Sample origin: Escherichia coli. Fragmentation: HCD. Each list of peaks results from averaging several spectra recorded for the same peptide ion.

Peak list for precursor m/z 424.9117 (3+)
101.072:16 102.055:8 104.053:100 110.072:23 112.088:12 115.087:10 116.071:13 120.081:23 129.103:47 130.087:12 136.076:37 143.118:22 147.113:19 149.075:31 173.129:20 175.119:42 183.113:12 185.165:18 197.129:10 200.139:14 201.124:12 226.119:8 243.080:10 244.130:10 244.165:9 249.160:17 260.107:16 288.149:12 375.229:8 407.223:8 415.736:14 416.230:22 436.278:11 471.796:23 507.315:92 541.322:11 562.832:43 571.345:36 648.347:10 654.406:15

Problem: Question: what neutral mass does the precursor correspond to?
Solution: Applying (m/z − 1.00728) × 3 yields 1271.713 Da.

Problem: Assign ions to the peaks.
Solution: immonium Q 101.072, immonium M 104.053, immonium R-NH3 112.088, internal-TV-CO 173.129, y1 175.119, internal-TV-H2O 183.113, internal-TV 201.124, internal-AAT-H2O 226.119, b2-NH3 243.080, internal-AAT 244.130, b2 260.107, y7++ 436.278, y8++ 471.796, y9++ 507.315, y4-NH3 541.322, y10-NH3++ 562.832, y10++ 571.345, y5-NH3 654.406

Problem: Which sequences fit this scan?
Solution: MQAATVLINRR, 99%

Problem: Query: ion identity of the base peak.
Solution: The annotation at m/z 104.053 is immonium M, which stands for the immonium ion of methionine.

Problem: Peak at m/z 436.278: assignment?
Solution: The signal at m/z 436.278 corresponds to y7++, namely the last 7 residues (TVLINRR), charge 2+.

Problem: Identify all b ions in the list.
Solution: b2.

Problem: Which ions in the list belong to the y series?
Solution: y1, y7, y8, y9 and y10.